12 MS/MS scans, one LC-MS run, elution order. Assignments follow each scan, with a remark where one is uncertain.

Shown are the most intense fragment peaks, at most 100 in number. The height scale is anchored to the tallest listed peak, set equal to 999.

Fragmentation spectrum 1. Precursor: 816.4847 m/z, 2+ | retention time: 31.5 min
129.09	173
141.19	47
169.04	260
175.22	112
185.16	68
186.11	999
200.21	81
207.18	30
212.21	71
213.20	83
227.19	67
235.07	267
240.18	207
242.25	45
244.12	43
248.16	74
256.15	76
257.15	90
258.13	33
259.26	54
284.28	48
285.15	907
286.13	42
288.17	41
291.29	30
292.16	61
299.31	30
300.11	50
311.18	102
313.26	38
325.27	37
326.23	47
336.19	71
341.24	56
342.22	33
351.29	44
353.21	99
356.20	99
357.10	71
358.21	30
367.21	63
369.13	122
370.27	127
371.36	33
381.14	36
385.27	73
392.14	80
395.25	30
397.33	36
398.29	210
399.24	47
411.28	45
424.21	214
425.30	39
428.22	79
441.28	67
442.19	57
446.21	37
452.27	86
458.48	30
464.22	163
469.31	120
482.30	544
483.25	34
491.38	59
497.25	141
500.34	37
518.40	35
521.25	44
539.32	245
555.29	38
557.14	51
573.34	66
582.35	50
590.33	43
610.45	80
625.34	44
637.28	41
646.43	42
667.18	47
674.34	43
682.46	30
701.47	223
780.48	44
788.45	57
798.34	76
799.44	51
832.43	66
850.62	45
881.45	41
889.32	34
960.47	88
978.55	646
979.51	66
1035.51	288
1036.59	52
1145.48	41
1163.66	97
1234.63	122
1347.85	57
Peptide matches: {"GQVLAK[Carbamidomethyl]PGTIKPHTK": 0.40, "GQVLAKPGTIK[Carbamidomethyl]PHTK": 0.25, "GQVLAKPGTIKPH[Carbamidomethyl]TK": 0.05}
The fragments leave the site open.
Assignments, taking the likeliest candidate: 186.11 (b2), 285.15 (b3), 978.55 (y9), 482.30 (y4), 169.04 (b2-NH3), 398.29 (b4), 129.09 (y1-H2O), 464.22 (y4-H2O), 370.27 (a4), 1234.63 (y11), 469.31 (b5), 1163.66 (y10), 257.15 (a3), 960.47 (y9-H2O), 452.27 (b5-NH3), 610.45 (y5), 248.16 (y2), 385.27 (y3), 979.51 (y9 isotope), 367.21 (y3-H2O), 1347.85 (y12), 582.35 (y10 2+), 399.24 (b4 isotope), 780.48 (a8), 637.28 (b6-NH3), 381.14 (b4-NH3), 483.25 (y4 isotope)

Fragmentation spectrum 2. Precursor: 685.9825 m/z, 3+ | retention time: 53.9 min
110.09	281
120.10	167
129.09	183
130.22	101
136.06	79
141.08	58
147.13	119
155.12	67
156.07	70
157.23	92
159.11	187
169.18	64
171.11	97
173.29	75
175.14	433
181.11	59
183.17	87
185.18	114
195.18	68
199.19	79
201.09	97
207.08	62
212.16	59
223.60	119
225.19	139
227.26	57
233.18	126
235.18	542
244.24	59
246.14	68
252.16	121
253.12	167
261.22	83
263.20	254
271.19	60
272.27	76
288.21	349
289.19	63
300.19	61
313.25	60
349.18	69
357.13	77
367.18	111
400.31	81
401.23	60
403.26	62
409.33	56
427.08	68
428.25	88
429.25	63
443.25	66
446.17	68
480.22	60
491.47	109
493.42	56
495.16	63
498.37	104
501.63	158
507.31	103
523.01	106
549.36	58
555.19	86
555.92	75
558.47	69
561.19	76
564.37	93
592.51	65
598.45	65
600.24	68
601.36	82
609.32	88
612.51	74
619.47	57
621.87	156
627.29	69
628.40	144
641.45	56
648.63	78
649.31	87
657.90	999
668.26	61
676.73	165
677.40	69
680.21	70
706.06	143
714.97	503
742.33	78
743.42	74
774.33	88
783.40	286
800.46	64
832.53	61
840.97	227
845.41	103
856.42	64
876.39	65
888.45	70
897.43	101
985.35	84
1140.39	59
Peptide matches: {"DFLN[Deamidated]HNPTNPSWADRDR": 0.90, "DFLNHN[Deamidated]PTNPSWADRDR": 0.05}
The fragments leave the site open.
Elemental formula: C88H126N28O30
Mass error: +3.0 ppm
Cleavages seen: 8 of 16
Assignments, taking the likeliest candidate: 657.90 (y11 2+), 235.18 (a2), 714.97 (y12 2+), 175.14 (y1), 783.40 (y13 2+), 110.09 (imm(H)), 263.20 (b2), 840.97 (y14 2+), 159.11 (imm(W)), 120.10 (imm(F)), 501.63 (y8 2+), 628.40 (b5), 706.06 (y12-H2O 2+), 491.47 (b4), 523.01 (y13 3+), 897.43 (y15 2+), 157.23 (y1-H2O), 609.32 (y10 2+), 428.25 (y3-H2O), 742.33 (b6), 800.46 (y6-H2O)

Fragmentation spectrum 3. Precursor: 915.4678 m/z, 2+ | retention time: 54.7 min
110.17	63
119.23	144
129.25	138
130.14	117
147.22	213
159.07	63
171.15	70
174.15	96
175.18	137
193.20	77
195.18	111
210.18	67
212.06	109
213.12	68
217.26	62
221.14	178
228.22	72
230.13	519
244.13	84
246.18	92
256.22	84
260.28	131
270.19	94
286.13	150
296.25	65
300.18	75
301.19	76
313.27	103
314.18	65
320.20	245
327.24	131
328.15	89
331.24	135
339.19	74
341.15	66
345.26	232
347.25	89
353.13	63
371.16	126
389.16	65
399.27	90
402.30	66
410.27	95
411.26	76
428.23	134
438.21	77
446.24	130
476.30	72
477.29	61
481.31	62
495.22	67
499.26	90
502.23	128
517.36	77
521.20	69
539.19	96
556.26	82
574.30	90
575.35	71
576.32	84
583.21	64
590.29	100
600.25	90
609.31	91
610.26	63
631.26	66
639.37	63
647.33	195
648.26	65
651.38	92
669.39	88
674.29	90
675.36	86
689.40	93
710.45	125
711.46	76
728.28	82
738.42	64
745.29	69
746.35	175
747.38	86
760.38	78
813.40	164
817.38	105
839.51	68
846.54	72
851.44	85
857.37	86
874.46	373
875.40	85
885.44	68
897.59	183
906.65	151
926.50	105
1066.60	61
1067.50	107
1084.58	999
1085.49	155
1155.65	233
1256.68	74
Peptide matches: {"TQTQDTAPLGGLGNETVK": 0.98}
Elemental formula: C76H128N22O30
Mass error: +2.4 ppm
Cleavages seen: 14 of 17
Assignments: 1084.58 (y11), 230.13 (b2), 874.46 (y9), 1155.65 (y12), 147.22 (y1), 647.33 (y6), 746.35 (b7), 1085.49 (y11 isotope), 906.65 (p-H2O 2+), 331.24 (b3), 212.06 (b2-H2O), 817.38 (y8), 590.29 (y5), 246.18 (y2), 574.30 (b5), 347.25 (y3), 747.38 (b7 isotope), 875.40 (y9 isotope), 728.28 (b7-H2O), 556.26 (b5-H2O), 760.38 (y7), 1256.68 (y13), 228.22 (y2-H2O), 476.30 (y4), 648.26 (y6 isotope), 1066.60 (y11-H2O)

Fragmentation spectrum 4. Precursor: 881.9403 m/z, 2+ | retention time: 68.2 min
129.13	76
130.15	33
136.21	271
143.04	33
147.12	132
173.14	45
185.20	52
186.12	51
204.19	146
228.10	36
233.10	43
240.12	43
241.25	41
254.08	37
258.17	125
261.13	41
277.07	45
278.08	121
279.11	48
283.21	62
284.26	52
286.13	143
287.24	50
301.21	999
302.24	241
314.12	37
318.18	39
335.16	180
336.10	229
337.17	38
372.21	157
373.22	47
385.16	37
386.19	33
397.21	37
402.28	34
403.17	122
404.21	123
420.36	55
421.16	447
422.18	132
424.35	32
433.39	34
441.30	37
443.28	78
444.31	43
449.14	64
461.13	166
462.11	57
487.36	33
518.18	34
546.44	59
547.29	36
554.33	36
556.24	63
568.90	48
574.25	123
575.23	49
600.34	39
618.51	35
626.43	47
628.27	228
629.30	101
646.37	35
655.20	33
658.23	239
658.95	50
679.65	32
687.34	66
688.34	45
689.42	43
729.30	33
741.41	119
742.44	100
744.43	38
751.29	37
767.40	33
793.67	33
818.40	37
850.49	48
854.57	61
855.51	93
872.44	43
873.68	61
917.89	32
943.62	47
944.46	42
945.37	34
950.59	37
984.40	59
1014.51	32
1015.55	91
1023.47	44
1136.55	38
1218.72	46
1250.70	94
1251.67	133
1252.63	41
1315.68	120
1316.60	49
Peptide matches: {"YNGLPSM[Oxidation]EILGQ[Deamidated]AAPGK": 0.80}
Assignments: 301.21 (y3), 658.23 (y13 2+), 335.16 (b3), 372.21 (y4), 204.19 (y2), 147.12 (y1), 278.08 (b2), 1315.68 (y13), 629.30 (y7), 742.44 (y8), 855.51 (y9), 443.28 (y5), 129.13 (y1-H2O), 283.21 (y3-H2O), 1316.60 (y13 isotope), 373.22 (y4 isotope), 1218.72 (y12), 261.13 (b2-NH3), 318.18 (b3-NH3), 751.29 (a7), 554.33 (y6-H2O)

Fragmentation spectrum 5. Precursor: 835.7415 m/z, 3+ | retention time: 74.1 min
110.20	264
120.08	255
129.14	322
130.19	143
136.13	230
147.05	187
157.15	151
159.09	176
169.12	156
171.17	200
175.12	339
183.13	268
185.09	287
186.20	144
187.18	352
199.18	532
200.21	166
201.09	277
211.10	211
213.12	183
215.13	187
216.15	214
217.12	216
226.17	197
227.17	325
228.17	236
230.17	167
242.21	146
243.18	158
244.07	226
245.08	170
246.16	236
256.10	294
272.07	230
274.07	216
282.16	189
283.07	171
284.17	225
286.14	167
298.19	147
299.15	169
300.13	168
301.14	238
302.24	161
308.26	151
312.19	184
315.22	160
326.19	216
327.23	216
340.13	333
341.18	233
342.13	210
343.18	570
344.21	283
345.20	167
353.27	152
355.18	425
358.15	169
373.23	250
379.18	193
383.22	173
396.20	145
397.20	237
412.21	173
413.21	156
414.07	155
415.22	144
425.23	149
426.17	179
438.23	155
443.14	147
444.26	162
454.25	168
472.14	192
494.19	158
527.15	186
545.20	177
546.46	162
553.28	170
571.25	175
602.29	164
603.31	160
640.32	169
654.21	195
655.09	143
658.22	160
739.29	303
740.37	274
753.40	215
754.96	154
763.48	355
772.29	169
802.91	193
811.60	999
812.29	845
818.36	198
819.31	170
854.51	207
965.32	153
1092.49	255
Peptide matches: {"LLNENDALPPLAN[Deamidated]FQDHSGDAPR": 0.55, "LLNENDALPPLANFQ[Deamidated]DHSGDAPR": 0.35}
The fragments leave the site open.
Assignments, taking the likeliest candidate: 811.60 (y15 2+), 343.18 (y3), 199.18 (a2), 763.48 (y14 2+), 175.12 (y1), 227.17 (b2), 739.29 (y7), 110.20 (imm(H)), 120.08 (imm(F)), 272.07 (y2), 854.51 (y8), 602.29 (y6), 658.22 (y12 2+)

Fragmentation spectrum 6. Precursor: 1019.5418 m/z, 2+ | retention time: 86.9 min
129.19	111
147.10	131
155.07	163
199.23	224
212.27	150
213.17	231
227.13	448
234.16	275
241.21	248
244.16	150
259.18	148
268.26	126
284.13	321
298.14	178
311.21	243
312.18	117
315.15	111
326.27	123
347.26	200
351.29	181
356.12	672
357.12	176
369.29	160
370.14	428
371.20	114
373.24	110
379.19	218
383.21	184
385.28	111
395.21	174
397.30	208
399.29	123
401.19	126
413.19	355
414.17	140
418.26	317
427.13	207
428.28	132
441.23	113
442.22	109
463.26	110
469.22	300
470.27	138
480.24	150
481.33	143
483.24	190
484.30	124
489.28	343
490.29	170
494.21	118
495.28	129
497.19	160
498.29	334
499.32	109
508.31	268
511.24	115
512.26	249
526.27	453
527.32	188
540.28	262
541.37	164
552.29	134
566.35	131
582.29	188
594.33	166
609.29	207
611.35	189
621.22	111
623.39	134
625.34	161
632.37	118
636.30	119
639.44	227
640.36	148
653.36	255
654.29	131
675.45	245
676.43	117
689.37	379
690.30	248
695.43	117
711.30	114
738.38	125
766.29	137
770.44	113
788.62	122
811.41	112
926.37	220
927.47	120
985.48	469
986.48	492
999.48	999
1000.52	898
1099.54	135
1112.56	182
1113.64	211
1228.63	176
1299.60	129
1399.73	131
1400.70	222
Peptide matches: {"LGPEEITADIPNVGE[Methyl]AALSK": 0.90}
Elemental formula: C89H148N22O32
Mass error: +3.0 ppm
Cleavages seen: 14 of 19
Assignments: 999.48 (y10), 526.27 (b5), 689.37 (y7), 489.28 (y5), 498.29 (a5), 418.26 (y4), 234.16 (y2), 508.31 (b5-H2O), 639.44 (b6), 926.37 (b9), 379.19 (b4-H2O), 397.30 (b4), 347.26 (y3), 611.35 (a6), 527.32 (b5 isotope), 1112.56 (y11), 369.29 (a4), 147.10 (y1), 1399.73 (y14), 401.19 (y4-NH3), 268.26 (b3), 927.47 (b9 isotope), 632.37 (y6), 770.44 (y8-H2O), 811.41 (b8), 621.22 (b6-H2O)

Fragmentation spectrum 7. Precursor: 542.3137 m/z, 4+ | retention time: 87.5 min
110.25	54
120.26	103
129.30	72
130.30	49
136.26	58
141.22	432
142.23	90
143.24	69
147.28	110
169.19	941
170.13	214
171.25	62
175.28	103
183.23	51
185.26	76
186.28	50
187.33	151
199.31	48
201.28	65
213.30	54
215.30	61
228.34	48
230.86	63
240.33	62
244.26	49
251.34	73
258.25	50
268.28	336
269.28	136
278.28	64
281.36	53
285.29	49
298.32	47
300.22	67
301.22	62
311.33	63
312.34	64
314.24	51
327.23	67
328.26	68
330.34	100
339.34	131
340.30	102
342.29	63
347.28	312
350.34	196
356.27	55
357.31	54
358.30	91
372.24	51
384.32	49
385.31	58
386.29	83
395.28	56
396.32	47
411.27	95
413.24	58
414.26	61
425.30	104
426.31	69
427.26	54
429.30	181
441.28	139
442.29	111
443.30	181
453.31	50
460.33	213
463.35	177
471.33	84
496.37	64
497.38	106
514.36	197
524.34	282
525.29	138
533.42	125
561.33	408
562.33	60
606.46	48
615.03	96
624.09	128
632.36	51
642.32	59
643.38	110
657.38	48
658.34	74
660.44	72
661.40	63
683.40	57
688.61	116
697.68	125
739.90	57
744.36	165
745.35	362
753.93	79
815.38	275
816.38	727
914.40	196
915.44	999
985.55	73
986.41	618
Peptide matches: {"VLHLPTVAEK[Carbamidomethyl]TFLVTIGDR": 0.70}
Assignments: 561.33 (y5), 347.28 (y3), 460.33 (y4), 350.34 (b3), 443.30 (y4-NH3), 463.35 (b4), 624.09 (b11 2+), 697.68 (b12 2+), 688.61 (b12-H2O 2+), 643.38 (y6-NH3 or b6-H2O), 120.26 (imm(F)), 175.28 (y1), 615.03 (b11-H2O 2+), 185.26 (a2), 660.44 (y6), 562.33 (y5 isotope), 213.30 (b2)

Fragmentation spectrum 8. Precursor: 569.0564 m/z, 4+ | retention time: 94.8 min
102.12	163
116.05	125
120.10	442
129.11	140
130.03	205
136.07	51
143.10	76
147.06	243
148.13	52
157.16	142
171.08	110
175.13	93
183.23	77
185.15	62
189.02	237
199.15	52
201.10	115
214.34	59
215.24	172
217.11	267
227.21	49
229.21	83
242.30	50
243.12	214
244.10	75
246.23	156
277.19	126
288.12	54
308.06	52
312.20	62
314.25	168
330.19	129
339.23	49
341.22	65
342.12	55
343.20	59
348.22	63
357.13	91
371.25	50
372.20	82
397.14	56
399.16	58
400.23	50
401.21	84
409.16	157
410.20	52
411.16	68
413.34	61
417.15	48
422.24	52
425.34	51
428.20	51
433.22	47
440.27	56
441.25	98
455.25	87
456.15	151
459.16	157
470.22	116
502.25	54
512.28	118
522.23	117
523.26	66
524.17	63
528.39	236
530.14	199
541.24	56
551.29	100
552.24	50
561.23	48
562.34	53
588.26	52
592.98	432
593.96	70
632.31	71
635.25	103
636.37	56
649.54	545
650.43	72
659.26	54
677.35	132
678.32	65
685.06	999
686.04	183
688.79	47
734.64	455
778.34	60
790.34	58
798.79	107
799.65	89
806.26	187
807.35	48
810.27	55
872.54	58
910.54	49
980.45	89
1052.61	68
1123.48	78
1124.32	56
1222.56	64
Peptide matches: {"SELEAFEVALENVRPTVE[Methyl]VK": 0.85}
Elemental formula: C101H165N25O34
Mass error: +0.6 ppm
Cleavages seen: 12 of 19
Assignments: 685.06 (y12 2+), 649.54 (y11 2+), 734.64 (y13 2+), 120.10 (imm(F)), 592.98 (y10 2+), 217.11 (b2), 147.06 (y1), 189.02 (a2), 528.39 (y9 2+), 130.03 (y1-NH3), 530.14 (b5), 806.26 (b7), 459.16 (b4), 246.23 (y2), 129.11 (y1-H2O), 677.35 (b6), 330.19 (b3), 512.28 (b5-H2O), 470.22 (y4-H2O), 798.79 (y14 2+), 441.25 (b4-H2O), 372.20 (y3-NH3), 678.32 (b6 isotope), 312.20 (b3-H2O), 872.54 (y15 2+), 659.26 (b6-H2O), 371.25 (y3-H2O), 807.35 (b7 isotope)

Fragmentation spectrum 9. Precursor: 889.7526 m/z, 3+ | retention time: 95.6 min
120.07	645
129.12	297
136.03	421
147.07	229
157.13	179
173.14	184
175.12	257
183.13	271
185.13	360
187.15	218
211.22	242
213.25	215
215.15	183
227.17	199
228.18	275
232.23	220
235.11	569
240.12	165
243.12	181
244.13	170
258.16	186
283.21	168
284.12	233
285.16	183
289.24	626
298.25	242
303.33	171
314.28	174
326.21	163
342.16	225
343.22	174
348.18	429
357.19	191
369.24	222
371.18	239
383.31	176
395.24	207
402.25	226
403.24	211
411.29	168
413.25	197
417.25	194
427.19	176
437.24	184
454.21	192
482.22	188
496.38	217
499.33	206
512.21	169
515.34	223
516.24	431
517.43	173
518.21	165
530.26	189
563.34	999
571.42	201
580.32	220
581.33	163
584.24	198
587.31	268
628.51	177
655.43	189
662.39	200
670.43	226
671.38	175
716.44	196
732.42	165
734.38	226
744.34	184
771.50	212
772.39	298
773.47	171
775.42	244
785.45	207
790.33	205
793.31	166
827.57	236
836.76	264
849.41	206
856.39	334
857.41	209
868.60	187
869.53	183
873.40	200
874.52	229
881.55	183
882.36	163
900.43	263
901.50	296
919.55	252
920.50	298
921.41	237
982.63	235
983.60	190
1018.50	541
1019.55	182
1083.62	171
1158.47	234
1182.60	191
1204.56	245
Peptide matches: {"LPLGDEFQEQLESNFADM[Oxidation]ANIGGR": 0.99}
Elemental formula: C114H175N31O41S
Mass error: +2.9 ppm
Cleavages seen: 12 of 23
Assignments: 120.07 (imm(F)), 289.24 (y3), 516.24 (y5), 772.39 (b7), 920.50 (y9), 183.13 (a2), 587.31 (y6), 900.43 (b8), 175.12 (y1), 211.22 (b2), 874.52 (b15 2+), 402.25 (y4), 734.38 (y7), 232.23 (y2), 849.41 (y8), 215.15 (y2-NH3), 157.13 (y1-H2O), 517.43 (y5 isotope), 773.47 (b7 isotope)

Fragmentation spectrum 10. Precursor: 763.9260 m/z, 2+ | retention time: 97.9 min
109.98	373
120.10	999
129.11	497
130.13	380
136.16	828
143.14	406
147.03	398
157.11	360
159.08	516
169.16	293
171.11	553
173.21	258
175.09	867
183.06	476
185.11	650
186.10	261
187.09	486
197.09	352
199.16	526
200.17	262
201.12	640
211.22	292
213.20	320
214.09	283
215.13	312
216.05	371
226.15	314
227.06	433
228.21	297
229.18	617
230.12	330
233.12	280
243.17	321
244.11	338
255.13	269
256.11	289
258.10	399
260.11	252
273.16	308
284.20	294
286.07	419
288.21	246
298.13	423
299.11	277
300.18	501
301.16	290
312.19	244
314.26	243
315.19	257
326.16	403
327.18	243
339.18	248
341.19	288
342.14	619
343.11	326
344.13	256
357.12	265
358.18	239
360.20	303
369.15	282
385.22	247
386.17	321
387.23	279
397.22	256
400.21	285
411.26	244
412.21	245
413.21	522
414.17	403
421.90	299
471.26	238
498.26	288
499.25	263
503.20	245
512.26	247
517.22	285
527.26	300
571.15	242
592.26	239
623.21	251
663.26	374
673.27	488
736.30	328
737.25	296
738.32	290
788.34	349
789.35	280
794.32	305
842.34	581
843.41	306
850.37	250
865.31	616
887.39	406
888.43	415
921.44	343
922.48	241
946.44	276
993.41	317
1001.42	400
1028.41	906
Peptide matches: none found

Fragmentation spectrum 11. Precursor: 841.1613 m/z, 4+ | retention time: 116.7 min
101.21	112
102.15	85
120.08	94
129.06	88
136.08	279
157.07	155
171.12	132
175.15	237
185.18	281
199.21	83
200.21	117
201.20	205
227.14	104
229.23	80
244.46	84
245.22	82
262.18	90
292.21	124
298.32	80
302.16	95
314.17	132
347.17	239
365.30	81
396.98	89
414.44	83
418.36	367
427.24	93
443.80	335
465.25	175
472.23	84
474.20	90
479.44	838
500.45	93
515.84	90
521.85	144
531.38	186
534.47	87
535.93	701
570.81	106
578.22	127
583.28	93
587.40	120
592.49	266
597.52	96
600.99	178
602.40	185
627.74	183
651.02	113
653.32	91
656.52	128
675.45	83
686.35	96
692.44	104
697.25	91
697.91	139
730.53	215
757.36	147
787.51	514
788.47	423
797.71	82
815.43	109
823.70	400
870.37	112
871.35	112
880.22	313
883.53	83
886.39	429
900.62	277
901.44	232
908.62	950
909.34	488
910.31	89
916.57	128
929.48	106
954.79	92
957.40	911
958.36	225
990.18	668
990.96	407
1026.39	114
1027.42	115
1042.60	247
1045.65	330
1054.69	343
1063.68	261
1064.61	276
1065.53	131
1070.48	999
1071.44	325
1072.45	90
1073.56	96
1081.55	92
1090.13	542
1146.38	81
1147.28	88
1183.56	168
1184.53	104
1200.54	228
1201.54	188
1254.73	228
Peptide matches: {"AEDRDAVEALLAQ[Deamidated]YGLADC[Carbamidomethyl]VHYLGQALAGDR": 0.40, "AEDRDAVEALLAQYGLADC[Carbamidomethyl]VHYLGQ[Deamidated]ALAGDR": 0.25}
The fragments leave the site open.
Assignments, taking the likeliest candidate: 1070.48 (b10), 908.62 (y17 2+), 957.40 (b9), 479.44 (b9 2+), 535.93 (b10 2+), 990.18 (y18 2+), 1090.13 (y20 2+), 787.51 (y8), 886.39 (b8), 823.70 (y15 2+), 418.36 (y4), 1054.69 (y19 2+), 443.80 (b8 2+), 1045.65 (y10-H2O or y19-H2O 2+), 1071.44 (b10 isotope), 880.22 (y16 2+), 136.08 (imm(Y)), 900.62 (y9), 592.49 (b11 2+), 1063.68 (y10), 347.17 (y3), 175.15 (y1), 1254.73 (b12), 1200.54 (y11), 958.36 (b9 isotope), 730.53 (y7), 201.20 (b2), 1201.54 (y11 isotope), 531.38 (y5), 602.40 (y6), 757.36 (b7), 587.40 (b5), 692.44 (b13 2+), 472.23 (b4), 883.53 (y9-NH3)

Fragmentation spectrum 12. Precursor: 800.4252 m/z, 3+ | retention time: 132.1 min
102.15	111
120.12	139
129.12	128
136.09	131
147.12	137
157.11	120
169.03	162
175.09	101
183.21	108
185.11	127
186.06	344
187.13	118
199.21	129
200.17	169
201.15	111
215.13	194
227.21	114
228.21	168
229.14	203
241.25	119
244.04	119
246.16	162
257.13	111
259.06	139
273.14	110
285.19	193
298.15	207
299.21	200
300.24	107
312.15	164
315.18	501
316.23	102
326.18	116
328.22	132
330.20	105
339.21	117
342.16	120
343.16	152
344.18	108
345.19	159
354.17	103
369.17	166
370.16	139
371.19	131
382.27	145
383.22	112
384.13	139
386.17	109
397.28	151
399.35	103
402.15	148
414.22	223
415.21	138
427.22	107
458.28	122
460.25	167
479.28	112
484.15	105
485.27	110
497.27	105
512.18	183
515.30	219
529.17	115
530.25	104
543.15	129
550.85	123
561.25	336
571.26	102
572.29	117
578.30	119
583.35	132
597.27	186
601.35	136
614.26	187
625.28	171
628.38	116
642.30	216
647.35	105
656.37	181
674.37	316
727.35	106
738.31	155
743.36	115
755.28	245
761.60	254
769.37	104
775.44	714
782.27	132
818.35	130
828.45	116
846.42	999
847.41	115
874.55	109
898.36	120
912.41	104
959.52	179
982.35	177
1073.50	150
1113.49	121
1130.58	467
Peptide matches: no peptide assigned

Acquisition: The specimen is from Salmonella phage SPN3US. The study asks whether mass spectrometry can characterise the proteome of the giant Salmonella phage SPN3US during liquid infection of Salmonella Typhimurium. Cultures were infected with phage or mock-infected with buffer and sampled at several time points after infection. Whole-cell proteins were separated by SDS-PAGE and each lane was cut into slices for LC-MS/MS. Protease: trypsin. Run on Orbitrap Fusion Lumos. Fragment tolerance: 0.5 m/z.